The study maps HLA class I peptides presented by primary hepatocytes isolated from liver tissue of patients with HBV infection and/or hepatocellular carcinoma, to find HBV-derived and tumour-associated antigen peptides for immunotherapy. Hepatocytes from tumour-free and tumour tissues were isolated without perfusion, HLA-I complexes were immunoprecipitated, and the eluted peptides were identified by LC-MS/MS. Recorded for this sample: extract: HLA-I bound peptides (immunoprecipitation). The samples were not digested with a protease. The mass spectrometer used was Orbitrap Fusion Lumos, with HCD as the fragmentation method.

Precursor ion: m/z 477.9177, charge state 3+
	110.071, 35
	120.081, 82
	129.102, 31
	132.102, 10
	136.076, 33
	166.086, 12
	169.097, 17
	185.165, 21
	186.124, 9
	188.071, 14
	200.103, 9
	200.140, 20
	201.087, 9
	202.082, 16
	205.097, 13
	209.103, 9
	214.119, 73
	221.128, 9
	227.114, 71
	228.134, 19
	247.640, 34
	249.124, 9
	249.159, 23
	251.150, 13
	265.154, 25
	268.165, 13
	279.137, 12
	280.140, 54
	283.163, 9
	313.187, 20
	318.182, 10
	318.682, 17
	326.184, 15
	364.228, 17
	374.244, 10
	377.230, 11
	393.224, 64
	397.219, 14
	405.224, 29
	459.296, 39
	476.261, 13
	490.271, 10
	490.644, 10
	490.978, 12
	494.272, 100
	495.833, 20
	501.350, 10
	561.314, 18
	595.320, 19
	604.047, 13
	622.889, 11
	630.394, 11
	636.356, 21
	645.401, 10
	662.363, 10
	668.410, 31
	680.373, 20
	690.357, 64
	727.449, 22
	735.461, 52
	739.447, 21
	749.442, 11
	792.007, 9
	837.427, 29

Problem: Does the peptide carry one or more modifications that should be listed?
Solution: No reportable modification.

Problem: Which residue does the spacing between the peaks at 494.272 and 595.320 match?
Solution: The gap is 101.048, which matches threonine (T), residue mass 101.048.

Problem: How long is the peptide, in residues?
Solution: 14 residues in total.

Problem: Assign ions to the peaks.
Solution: 227.114 y2, 326.184 y3, 397.219 y4, 494.272 y5, 247.640 y5++, 595.320 y6, 280.140 b3, 393.224 b4, 561.314 b6, 690.357 b7, 837.427 b8, 209.103 y2-H2O, 662.363 a7, 169.097 internal-PA, 201.087 internal-AE, 221.128 internal-FT-CO, 249.124 internal-FT, 251.150 internal-HL, 268.165 internal-PAV, 405.224 internal-PAVH, 110.071 imm H, 120.081 imm F

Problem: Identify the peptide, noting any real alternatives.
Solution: AAHLPAEFTPAVHA, 99%

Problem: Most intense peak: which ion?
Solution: m/z 494.272 is due to y5, that is, the last 5 residues (PAVHA), charge 1+.

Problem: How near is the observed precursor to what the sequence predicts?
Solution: The theoretical m/z is 477.9175, which gives an error of +0.4 ppm.